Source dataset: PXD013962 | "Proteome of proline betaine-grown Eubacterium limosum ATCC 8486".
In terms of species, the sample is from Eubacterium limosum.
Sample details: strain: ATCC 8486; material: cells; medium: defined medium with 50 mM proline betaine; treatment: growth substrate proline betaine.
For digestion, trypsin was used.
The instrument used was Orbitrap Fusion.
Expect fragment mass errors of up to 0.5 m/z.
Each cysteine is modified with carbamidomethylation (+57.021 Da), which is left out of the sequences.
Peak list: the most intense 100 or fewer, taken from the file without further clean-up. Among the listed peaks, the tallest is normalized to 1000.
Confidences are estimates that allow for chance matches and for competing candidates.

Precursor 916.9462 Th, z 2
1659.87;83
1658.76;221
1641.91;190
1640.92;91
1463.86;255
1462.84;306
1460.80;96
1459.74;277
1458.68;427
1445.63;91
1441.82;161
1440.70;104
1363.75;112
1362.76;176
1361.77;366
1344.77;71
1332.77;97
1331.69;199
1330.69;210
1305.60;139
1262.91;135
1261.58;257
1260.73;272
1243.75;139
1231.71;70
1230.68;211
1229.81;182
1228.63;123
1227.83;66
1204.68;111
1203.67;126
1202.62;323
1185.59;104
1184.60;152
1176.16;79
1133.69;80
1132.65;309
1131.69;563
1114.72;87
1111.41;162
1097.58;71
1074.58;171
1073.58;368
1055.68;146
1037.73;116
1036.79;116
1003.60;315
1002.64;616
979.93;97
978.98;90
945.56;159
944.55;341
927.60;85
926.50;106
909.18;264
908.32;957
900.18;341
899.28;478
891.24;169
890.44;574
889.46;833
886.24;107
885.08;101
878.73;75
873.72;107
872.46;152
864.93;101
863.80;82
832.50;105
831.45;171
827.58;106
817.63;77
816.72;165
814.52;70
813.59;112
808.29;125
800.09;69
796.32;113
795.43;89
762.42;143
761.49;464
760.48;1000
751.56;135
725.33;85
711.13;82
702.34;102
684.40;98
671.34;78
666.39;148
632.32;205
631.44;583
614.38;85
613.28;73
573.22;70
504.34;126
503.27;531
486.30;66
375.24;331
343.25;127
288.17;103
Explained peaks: 288.17 (y2 +LR), 375.24 (y3 +S), 503.27 (y4 +Q), 631.44 (y5 +Q), 760.48 (y6 +E), 889.46 (y7 +E), 1002.64 (y8 +L), 1131.69 (y9 +E), 1260.73 (y10 +E), 1361.77 (y11 +T), 1462.84 (y12 +T), 573.22 (b6), 702.34 (b7 +E), 831.45 (b8 +E), 944.55 (b9 +L), 1073.58 (b10 +E), 1202.62 (b11 +E), 1330.69 (b12 +Q), 1458.68 (b13 +Q), 1658.76 (b15 +SL), 486.30 (y4-NH3), 613.28 (y5-H2O), 614.38 (y5-NH3), 1344.77 (y11-NH3), 684.40 (b7-H2O), 926.50 (b9-H2O), 1184.60 (b11-H2O), 1440.70 (b13-H2O), 1640.92 (b15-H2O), 1641.91 (b15-NH3), 343.25 (a4), 872.46 (y7-NH3 or y15-H2O²⁺), 908.32 (p-H2O²⁺), 504.34 (y4 iso1), 632.32 (y5 iso1), 761.49 (y6 iso1), 832.50 (b8 iso1), 890.44 (y7 iso1), 945.56 (b9 iso1), 1003.60 (y8 iso1), 1074.58 (b10 iso1), 1132.65 (y9 iso1), 1185.59 (b11-H2O iso1), 1203.67 (b11 iso1), 1261.58 (y10 iso1), 1331.69 (b12 iso1), 1362.76 (y11 iso1), 1459.74 (b13 iso1), 1463.86 (y12 iso1), 1659.87 (b15 iso1)
What it could be:
1. AEGLTTEELEEQQSLR	99%
Modifications: none; Molecular formula: C75H125N21O32; Error: -1.1 ppm; Intensity explained: 69%; Cleavages seen: 12 of 15; From protein: UPF0291 protein PTZ04_11980 (PTZ04_11980, A0ABT5UPU0); Protein positions: 19-34